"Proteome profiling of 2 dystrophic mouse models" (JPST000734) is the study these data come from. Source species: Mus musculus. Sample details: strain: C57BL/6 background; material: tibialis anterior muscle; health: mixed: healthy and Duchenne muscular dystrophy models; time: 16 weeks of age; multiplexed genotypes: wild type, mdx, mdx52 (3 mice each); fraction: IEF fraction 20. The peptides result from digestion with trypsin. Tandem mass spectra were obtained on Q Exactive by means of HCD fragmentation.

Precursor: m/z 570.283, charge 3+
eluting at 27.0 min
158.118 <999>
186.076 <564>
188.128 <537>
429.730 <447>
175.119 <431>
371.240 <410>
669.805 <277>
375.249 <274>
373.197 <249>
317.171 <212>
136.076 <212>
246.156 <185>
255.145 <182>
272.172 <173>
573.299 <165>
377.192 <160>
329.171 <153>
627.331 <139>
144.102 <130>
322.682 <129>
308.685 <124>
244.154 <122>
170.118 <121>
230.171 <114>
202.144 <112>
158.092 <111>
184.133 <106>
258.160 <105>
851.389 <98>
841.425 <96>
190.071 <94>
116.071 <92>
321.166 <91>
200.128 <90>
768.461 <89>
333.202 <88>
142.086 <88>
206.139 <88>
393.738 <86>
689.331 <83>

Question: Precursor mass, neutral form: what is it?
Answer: The value is 1707.827 Da, the product of (m/z − 1.00728) and 3.

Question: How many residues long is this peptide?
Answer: 12 residues long.

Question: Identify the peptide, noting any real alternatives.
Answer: (tmt)-EREVDYDSDVPR [0.99]

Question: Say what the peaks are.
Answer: 136.08 (Imm-Y), 158.09 (y1-NH3), 175.12 (y1), 230.17 (intact tag), 255.15 (y2-NH3), 258.16 (b2^2), 272.17 (y2), 322.68 (b3^2), 371.24 (y3), 429.73 (b5^2), 573.30 (y5), 627.33 (b3-NH3), 669.81 (b9^2), 841.43 (b5-NH3), 851.39 (y7)

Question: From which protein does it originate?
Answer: GTP-binding protein 2 (Gtpbp2, Q3UJK4), residues 143 to 154.

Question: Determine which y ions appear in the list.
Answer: y1, y2, y3, y5 and y7.

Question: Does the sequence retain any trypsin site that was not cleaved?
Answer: 1, after R2.